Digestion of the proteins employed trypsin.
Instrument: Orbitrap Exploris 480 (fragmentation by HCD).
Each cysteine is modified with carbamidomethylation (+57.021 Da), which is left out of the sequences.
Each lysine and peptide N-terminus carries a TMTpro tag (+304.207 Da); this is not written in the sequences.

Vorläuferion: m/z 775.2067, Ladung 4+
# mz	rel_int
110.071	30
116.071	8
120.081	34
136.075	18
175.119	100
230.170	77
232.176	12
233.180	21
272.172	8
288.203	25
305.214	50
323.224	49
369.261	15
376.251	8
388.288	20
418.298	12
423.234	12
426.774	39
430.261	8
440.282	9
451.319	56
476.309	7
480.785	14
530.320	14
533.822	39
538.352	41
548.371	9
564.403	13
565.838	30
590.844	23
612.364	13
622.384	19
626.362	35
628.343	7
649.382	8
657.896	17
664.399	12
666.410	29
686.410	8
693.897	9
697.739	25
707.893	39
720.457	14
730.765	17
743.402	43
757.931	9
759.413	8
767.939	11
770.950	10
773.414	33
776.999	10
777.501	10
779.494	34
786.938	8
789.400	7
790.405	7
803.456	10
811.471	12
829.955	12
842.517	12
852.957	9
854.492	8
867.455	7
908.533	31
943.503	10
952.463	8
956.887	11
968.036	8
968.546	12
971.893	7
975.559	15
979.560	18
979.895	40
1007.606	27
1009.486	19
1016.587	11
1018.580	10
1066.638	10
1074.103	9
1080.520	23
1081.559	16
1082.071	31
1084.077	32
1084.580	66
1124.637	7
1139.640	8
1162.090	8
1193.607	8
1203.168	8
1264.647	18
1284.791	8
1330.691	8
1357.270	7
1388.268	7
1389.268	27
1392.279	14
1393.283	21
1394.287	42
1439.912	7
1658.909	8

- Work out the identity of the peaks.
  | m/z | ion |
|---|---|
| 451.32 | y1 |
| 538.35 | y2 |
| 666.41 | y3 |
| 779.49 | y4 |
| 908.53 | y5 |
| 1007.61 | y6 |
| 1439.91 | y7 |
| 720.46 | y7^2 |
| 777.00 | y8^2 |
| 842.52 | y9^2 |
| 1016.59 | y12^2 |
| 1074.10 | y13^2 |
| 369.26 | b1^2 |
| 426.77 | b2^2 |
| 476.31 | b3^2 |
| 1066.64 | b4 |
| 533.82 | b4^2 |
| 590.84 | b5^2 |
| 626.36 | b6^2 |
| 707.89 | b7^2 |
| 773.41 | b8^2 |
| 1658.91 | b9 |
| 829.96 | b9^2 |
| 697.74 | b10^3 |
| 730.77 | b11^3 |
| 811.47 | b13^3 |
| 649.38 | y3-NH3 |
| 770.95 | precursor-NH3^4 |
| 136.08 | immonium Y |
| 305.21 | tag ion |
| 777.50 | y8^2 isotope |

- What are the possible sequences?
  KDVDNAYMIKVELQSK [99%]